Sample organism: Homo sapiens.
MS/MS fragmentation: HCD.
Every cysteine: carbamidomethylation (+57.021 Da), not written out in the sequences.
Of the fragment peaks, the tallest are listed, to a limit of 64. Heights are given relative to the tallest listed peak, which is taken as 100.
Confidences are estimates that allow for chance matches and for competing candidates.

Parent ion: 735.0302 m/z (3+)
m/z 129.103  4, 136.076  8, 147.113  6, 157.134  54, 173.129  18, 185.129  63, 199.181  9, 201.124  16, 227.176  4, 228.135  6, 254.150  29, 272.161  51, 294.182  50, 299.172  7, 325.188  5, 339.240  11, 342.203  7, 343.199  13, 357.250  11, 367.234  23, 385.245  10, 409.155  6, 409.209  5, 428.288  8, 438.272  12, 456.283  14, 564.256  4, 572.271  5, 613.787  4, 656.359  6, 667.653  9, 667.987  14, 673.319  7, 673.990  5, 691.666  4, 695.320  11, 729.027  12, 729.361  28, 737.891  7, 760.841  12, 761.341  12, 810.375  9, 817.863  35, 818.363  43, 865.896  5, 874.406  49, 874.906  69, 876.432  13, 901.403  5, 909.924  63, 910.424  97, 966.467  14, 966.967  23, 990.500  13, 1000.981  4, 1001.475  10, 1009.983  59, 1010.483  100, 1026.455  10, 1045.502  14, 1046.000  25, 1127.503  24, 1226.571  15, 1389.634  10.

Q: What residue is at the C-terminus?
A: K (lysine).

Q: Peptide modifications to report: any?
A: Nope.

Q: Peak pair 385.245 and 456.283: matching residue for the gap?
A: Difference 71.038, in line with alanine (A) (residue mass 71.037).

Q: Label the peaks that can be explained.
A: 147.113 y(1) +K; 294.182 y(2) +F; 409.209 y(3) +D; 572.271 y(4) +Y; 673.319 y(5) +T; 810.375 y(6) +H; 1026.455 y(8) +SE; 1127.503 y(9) +T; 564.256 y(9)^2; 1226.571 y(10) +V; 613.787 y(10)^2; 1389.634 y(11) +Y; 695.320 y(11)^2; 760.841 y(12)^2 +M; 817.863 y(13)^2 +N; 874.406 y(14)^2 +L; 909.924 y(15)^2 +A; 966.467 y(16)^2 +L; 1009.983 y(17)^2 +S; 1045.502 y(18)^2 +A; 185.129 b(2) +LA; 272.161 b(3) +S; 385.245 b(4) +L; 456.283 b(5) +A; 129.103 y(1)-18; 865.896 y(14)-17^2; 901.403 y(15)-17^2; 1000.981 y(17)-18^2; 1001.475 y(17)-17^2; 254.150 b(3)-18; 367.234 b(4)-18; 438.272 b(5)-18; 157.134 a(2); 357.250 a(4); 428.288 a(5); 729.027 p-18^3; 729.361 p-17^3; 173.129 internal-SL-28; 201.124 internal-SL; 228.135 internal-LN; 299.172 internal-ALN; 343.199 internal-ASLA; 409.155 internal-NMY; 136.076 imm Y; 761.341 y(12)^2 13C; 818.363 y(13)^2 13C; 874.906 y(14)^2 13C; 910.424 y(15)^2 13C; 966.967 y(16)^2 13C; 1010.483 y(17)^2 13C; 1046.000 y(18)^2 13C

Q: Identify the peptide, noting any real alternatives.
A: LASLALNMYVTSEHTYDFK [99%]

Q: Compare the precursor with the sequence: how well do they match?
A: The calculated m/z comes out at 735.0295, for an error of +0.9 ppm.

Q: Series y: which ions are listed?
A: y1, y2, y3, y4, y5, y6, y8, y9, y10, y11, y12, y13, y14, y15, y16, y17 and y18.

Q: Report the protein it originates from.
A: Ribonucleoside-diphosphate reductase large subunit (RRM1, P23921), residues 446 to 464.